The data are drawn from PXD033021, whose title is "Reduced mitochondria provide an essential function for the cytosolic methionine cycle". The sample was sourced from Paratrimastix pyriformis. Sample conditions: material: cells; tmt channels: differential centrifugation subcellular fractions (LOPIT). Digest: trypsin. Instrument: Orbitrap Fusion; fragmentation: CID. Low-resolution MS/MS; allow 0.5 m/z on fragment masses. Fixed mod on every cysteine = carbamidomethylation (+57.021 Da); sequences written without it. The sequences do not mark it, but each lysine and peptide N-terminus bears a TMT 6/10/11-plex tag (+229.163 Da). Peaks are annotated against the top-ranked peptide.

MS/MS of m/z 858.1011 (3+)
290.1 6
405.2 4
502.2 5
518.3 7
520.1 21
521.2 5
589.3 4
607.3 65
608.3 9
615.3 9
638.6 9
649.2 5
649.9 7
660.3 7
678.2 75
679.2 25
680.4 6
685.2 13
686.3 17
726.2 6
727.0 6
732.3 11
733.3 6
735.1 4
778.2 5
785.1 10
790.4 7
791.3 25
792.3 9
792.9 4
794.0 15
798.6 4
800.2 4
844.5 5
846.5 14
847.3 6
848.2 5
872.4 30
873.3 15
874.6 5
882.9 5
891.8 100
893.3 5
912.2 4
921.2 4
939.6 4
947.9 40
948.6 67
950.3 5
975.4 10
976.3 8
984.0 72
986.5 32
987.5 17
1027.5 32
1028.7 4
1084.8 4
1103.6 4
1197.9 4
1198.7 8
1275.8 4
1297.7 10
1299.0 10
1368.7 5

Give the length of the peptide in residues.
Peptide length = 22 residues.

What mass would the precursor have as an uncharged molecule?
M = (m/z − 1.00728) × 3 = 2571.281 Da.

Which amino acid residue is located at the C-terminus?
R, arginine.

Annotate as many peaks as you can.
y2 = 290.1 | y3 = 405.2 | y4 = 520.1 | y5 = 607.3 | y6 = 678.2 | y7 = 791.3 | y9 = 975.4 | y12^2 = 638.6 | y15^2 = 794.0 | b3 = 502.2 | b4 = 615.3 | b5 = 686.3 | b6 = 872.4 | b7 = 986.5 | b10 = 1297.7 | b11 = 1368.7 | b11^2 = 685.2 | b15^2 = 891.8 | b16^2 = 947.9 | b17^2 = 984.0 | b18^2 = 1027.5 | y5-18 = 589.3 | y6-18 = 660.3 | y15-18^2 = 785.1 | b13-18^2 = 790.4 | y4 13C = 521.2 | y5 13C = 608.3 | y6 13C = 679.2 | y7 13C = 792.3 | b6 13C = 873.3 | b7 13C = 987.5

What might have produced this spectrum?
NSALAWNPDVATQLAIASDDDR, probability 99%

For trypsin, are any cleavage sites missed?
Missed cleavages: none.

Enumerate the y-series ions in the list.
y2, y3, y4, y5, y6, y7, y9, y12 and y15.

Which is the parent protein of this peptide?
Sec16 Sec23-binding domain-containing protein (PAPYR_5208, A0ABQ8ULS4), residues 216 to 237.